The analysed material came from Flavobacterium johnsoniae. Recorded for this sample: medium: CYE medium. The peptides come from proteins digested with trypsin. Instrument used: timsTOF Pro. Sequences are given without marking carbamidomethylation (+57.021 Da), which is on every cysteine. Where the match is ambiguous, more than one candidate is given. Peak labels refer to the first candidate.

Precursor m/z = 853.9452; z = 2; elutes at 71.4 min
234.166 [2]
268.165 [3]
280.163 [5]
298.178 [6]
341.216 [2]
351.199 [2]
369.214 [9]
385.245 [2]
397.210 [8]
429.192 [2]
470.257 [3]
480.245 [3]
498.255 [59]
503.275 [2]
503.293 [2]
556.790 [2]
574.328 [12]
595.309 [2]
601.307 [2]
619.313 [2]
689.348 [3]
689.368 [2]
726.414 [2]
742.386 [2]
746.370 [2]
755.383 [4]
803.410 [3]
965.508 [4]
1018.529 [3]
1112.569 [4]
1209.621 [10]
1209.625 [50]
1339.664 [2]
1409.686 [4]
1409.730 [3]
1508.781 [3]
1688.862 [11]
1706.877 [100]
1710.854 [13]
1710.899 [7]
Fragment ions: 503.293 [y4], 574.328 [y5 +A], 689.368 [y6 +D], 965.508 [y8 +IY], 1112.569 [y9 +F], 556.790 [y9²⁺], 1209.625 [y10 +P], 1409.686 [y12 +AE], 1508.781 [y13 +V], 803.410 [y14²⁺ +P], 298.178 [b3 +TPV], 369.214 [b4 +A], 498.255 [b5 +E], 595.309 [b6 +P], 742.386 [b7 +F], 1018.529 [b9 +IY], 746.370 [y13-NH3²⁺], 280.163 [b3-H2O], 351.199 [b4-H2O], 480.245 [b5-H2O], 341.216 [a4], 1706.877 [p], 268.165 [int(PVA)], 397.210 [int(PVAE)]
Possible identities: {"TPVAEPFIYDATNIR": "99%"}
Molecular formula: C78H119N19O24 | Monoisotopic mass: 1705.8675 Da | Share of listed intensity explained: 81% | Backbone bonds with an ion: 10 of 14 | Protein match: SusC-like TonB-dependent receptor (Fjoh_2043, A5FI95) | Neutral mass: 1705.876 Da | Order taken from the database: I8-Y9, T12-R15